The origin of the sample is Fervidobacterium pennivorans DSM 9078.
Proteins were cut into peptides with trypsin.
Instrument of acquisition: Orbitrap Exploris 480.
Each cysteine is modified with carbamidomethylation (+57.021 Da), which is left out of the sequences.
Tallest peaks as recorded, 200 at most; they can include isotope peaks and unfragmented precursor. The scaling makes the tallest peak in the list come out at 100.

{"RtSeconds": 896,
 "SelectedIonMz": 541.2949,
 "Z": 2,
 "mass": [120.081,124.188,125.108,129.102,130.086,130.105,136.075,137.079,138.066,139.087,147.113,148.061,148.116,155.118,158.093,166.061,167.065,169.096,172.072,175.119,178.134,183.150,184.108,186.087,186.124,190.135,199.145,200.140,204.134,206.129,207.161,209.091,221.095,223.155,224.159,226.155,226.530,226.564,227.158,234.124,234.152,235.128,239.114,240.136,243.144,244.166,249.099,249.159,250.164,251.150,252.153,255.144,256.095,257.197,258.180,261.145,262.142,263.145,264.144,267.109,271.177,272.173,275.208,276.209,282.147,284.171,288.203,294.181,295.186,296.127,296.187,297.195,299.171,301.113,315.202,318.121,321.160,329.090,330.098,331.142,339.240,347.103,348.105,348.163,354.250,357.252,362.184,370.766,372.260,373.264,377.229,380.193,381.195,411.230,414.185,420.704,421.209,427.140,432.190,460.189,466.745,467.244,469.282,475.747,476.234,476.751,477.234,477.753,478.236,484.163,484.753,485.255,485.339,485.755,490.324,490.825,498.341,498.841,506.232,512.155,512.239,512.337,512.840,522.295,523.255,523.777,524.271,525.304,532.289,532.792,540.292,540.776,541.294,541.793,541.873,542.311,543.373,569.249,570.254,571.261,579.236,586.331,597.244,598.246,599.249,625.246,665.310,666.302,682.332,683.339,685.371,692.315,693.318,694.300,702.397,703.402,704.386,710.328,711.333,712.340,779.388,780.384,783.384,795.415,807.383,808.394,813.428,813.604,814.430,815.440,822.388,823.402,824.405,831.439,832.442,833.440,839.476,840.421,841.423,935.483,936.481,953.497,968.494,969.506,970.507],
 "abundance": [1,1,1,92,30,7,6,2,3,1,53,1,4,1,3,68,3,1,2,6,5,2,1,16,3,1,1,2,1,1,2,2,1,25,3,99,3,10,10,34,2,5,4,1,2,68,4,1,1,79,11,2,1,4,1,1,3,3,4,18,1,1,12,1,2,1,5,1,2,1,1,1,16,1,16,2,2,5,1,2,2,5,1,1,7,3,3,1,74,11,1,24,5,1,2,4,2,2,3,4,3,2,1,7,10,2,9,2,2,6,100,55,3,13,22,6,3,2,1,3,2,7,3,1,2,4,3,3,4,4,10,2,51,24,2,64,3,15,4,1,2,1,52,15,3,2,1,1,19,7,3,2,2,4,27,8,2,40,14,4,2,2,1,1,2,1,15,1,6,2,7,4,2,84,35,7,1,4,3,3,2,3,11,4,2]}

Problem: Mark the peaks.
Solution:
- y1, 147.113
- y2, 275.208
- y3, 372.260
- y4, 485.339
- y6, 702.397
- y7, 831.439
- y8, 968.494
- y8++, 484.753
- b2, 251.150
- b3, 380.193
- b5, 597.244
- b6, 710.328
- b7, 807.383
- b8, 935.483
- y1-H2O, 129.102
- y1-NH3, 130.086
- y2-H2O, 257.197
- y2-NH3, 258.180
- y3-H2O, 354.250
- y6-NH3, 685.371
- y7-H2O, 813.428
- y8-H2O++, 475.747
- y8-NH3++, 476.234
- b3-H2O, 362.184
- b5-H2O, 579.236
- b6-H2O, 692.315
- a2, 223.155
- a5, 569.249
- a6, 682.332
- a7, 779.388
- precursor-H2O++, 532.289
- precursor++, 541.294
- int. PK, 226.155
- int. HE-CO, 239.114
- int. HE-H2O, 249.099
- int. HE, 267.109
- int. ECG-H2O, 329.090
- int. CGL, 331.142
- int. LPK, 339.240
- int. ECG, 347.103
- int. HEC, 427.140
- int. ECGL, 460.189
- int. HECG, 484.163
- y1-H2O iso1, 130.105
- y1 iso1, 148.116
- a2 iso1, 224.159
- int. PK iso1, 227.158
- b2 iso1, 252.153
- y2 iso1, 276.209
- int. ECG iso1, 348.105
- y3 iso1, 373.264
- b3 iso1, 381.195
- y8++ iso1, 485.255
- y8++ iso2, 485.755
- precursor-H2O++ iso1, 532.792
- precursor++ iso1, 541.793
- a5 iso1, 570.254
- a5 iso2, 571.261
- b5 iso1, 598.246
- b5 iso2, 599.249
- a6 iso1, 683.339
- y6 iso1, 703.402
- b6 iso1, 711.333
- b6 iso2, 712.340
- a7 iso1, 780.384
- y7-H2O iso1, 814.430
- y7-H2O iso2, 815.440
- y7 iso1, 832.442
- y7 iso2, 833.440
- b8 iso1, 936.481
- y8 iso1, 969.506
- y8 iso2, 970.507

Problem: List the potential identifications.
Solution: IHECGLPKK, probability 99%

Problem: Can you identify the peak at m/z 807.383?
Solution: You are looking at b7 at m/z 807.383, which corresponds to the first 7 residues (IHECGLP), charge 1+.

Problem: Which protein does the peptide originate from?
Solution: DNA-directed RNA polymerase subunit beta' (rpoC, H9UF08), residues 646 to 654.

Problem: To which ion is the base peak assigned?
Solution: What appears at m/z 484.753 is y8++, namely the last 8 residues (HECGLPKK), charge 2+.

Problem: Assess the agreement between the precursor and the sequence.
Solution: Using the theoretical m/z of 541.2948, one obtains an error of +0.2 ppm.